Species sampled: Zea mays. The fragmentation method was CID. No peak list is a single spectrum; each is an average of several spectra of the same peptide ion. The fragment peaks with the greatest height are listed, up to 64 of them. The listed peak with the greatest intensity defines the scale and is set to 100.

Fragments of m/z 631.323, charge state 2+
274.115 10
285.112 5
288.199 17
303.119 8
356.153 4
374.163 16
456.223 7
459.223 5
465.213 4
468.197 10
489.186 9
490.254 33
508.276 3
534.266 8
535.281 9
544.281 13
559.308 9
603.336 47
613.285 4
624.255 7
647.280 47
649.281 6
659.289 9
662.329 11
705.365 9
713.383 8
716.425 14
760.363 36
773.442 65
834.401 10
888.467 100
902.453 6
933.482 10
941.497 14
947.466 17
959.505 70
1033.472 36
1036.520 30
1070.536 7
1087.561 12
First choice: SSQADGLISDIR (0.99)
Modified residues: none | Molecular formula: C51H88N16O21 | Theoretical neutral mass: 1260.6310 Da | Intensity explained: 60% | Cleavages seen: 8 of 11
Peak identities: b3-H2O (285.112); y2 (288.199); b4-H2O (356.153); b4 (374.163); b5 (489.186); y4 (490.254); y10-H2O^2+ (535.281); y10^2+ (544.281); y5 (603.336); b7 (659.289); y6 (716.425); y7 (773.442); y8 (888.467); y9-H2O (941.497); y9 (959.505); y10-NH3 (1070.536); y10 (1087.561)